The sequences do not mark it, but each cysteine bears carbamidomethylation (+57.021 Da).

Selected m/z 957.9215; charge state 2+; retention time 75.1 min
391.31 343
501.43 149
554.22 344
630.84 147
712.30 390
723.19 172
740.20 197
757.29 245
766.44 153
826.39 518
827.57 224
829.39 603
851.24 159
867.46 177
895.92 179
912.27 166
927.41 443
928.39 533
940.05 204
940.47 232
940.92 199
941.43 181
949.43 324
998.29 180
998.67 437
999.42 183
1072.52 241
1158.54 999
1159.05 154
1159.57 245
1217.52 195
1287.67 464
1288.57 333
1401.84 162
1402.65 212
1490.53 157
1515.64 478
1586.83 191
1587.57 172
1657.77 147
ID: AWAANNECATNSAYMLK
Assignment confidence: very high, 99%
Modifications: only the fixed ones; Molecular formula: C81H123N23O27S2; Precursor error: -6.0 ppm; Share of listed intensity explained: 60%; Source protein: Thioredoxin domain-containing protein (AB1Y20_018118, A0AB34JR06); Taxon: Prymnesium parvum; Neutral mass: 1913.828 Da; Stretches of unproven order: A1-W2, S12-A13, M15-K17
Fragment matches: 391.31 is y3; 554.22 is y4; 712.30 is y6; 740.20 is b7-NH3; 757.29 is b7; 826.39 is y7; 827.57 is y7 iso1; 829.39 is y15++; 927.41 is y8; 998.67 is y9; 1072.52 is b10-NH3; 1158.54 is y10; 1287.67 is y11; 1288.57 is y11 iso1; 1401.84 is y12; 1515.64 is y13; 1586.83 is y14; 1657.77 is y15

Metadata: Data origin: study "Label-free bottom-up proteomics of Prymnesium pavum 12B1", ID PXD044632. Biological source: Prymnesium parvum. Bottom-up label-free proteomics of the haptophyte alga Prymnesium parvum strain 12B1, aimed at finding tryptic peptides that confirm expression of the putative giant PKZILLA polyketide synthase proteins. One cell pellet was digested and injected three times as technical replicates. Recorded for this sample: strain: 12B1; material: lyophilized cell pellet; extract: tryptic peptides (urea/SDS lysate). Proteolysis was carried out with trypsin. Which instrument and fragmentation? Orbitrap Fusion and CID. MS2 resolution: low (0.5 m/z tolerance).